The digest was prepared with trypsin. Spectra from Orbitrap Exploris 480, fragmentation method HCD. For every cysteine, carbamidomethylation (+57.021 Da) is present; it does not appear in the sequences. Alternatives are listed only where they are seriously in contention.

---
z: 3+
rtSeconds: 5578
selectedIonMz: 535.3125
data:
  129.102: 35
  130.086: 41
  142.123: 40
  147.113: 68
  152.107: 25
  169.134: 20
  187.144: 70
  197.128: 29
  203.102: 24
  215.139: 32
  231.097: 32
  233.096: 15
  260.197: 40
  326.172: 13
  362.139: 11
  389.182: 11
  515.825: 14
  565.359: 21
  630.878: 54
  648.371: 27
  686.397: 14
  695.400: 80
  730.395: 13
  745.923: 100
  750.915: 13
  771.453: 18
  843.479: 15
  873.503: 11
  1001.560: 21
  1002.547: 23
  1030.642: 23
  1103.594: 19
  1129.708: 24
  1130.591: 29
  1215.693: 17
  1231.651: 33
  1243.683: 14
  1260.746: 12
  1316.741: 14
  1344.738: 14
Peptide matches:
1. LTEMVLRLPYQIK	99%
Cleavages seen: 9 of 12 | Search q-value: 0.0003 | Measured neutral mass: 1602.916 Da | Termini: one end was not made by the enzyme
Ion assignments: 745.923 y12(2+), 695.400 y11(2+), 187.144 a2, 147.113 y1, 630.878 y10(2+), 130.086 y1-17, 260.197 y2, 129.102 y1-18, 215.139 b2, 231.097 int(TE), 197.128 b2-18, 648.371 y5, 203.102 int(TE-28), 1129.708 y9, 1030.642 y8, 565.359 y9(2+), 843.479 b7, 515.825 y8(2+), 686.397 y11-18(2+), 1316.741 a11, 1344.738 b11, 326.172 b3-18, 1260.746 y10, 389.182 int(PYQ), 362.139 int(TEM)